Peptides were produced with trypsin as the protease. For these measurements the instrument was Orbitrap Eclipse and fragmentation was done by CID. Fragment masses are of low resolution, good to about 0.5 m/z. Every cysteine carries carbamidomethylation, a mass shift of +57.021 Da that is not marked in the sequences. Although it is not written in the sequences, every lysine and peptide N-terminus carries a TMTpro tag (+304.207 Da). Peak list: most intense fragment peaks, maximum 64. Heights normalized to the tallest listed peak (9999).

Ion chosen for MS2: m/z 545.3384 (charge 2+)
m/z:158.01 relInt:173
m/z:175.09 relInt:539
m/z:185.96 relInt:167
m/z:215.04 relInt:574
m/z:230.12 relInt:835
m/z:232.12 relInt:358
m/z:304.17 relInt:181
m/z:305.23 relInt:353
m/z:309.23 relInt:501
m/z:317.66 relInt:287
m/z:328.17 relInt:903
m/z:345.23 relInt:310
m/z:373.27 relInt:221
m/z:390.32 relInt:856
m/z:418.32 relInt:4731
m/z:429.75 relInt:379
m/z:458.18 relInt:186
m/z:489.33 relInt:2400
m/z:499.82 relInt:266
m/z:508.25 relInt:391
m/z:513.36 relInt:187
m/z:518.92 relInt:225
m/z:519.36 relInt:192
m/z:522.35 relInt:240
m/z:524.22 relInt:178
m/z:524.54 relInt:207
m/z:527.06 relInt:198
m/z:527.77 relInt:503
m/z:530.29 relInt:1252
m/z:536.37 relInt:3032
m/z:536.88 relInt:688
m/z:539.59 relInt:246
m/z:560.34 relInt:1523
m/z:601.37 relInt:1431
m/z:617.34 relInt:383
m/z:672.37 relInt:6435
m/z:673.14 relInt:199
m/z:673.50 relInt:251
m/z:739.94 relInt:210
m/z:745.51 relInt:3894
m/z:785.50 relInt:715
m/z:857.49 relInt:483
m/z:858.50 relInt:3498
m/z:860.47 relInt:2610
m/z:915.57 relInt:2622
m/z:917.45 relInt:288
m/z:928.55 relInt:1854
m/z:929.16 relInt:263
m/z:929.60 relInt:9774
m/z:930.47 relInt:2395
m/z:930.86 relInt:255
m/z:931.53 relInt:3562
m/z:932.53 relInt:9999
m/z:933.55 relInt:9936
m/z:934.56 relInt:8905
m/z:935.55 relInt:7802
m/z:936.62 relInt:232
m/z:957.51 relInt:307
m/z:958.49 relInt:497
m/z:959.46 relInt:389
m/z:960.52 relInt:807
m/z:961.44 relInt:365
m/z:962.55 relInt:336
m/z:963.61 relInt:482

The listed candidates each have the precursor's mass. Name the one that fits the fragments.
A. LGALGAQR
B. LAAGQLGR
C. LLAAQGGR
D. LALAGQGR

B fits best. Matched b and y ion counts: 4 for A, 13 for B, 7 for C and 9 for D.

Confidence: firm, 99%
Assigned peaks:
175.09 y1+
232.12 y2+
345.23 y3+
530.29 y5+
601.37 y6+
672.37 y7+
418.32 b1+
489.33 b2+
560.34 b3+
617.34 b4+
745.51 b5+
858.50 b6+
915.57 b7+
215.04 y2-NH3+
328.17 y3-NH3+
390.32 a1+
536.37 precursor-H2O++